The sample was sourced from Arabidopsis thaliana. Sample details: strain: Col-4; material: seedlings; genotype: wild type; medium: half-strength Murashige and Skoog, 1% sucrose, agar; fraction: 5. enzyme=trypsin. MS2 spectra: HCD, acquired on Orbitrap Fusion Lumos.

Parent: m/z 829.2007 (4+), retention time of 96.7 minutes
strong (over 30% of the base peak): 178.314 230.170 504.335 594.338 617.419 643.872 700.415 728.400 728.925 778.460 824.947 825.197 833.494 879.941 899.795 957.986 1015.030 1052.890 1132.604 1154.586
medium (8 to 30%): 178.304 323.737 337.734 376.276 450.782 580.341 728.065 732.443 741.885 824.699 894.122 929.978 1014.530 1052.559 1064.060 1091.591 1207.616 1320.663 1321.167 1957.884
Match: (tmt)-SK(tmt)PETGEVIGVFESLQPSDTDLGAK(tmt) with a sodium ion in place of a proton (+21.982 Da); the site is not settled (prob. 90%)
Observed mass: 3312.774 Da
Ions assigned:
- 376.276: y1
- 504.335: y3
- 617.419: y4
- 732.443: y5
- 833.494: y6
- 1154.586: y9
- 741.885: y12²⁺
- 879.941: y14²⁺
- 957.986: y16²⁺
- 1014.530: y17²⁺
- 1064.060: y18²⁺
- 1207.616: y21²⁺
- 1320.663: y23²⁺
- 337.734: b2²⁺
- 450.782: b4²⁺
- 594.338: b7²⁺
- 643.872: b8²⁺
- 700.415: b9²⁺
- 728.925: b10²⁺
- 778.460: b11²⁺
- 824.699: parent-H2O⁴⁺
- 824.947: parent-NH3⁴⁺
- 230.170: intact tag
- 825.197: parent-NH3⁴⁺ M+1
- 1015.030: y17²⁺ M+1
- 1321.167: y23²⁺ M+1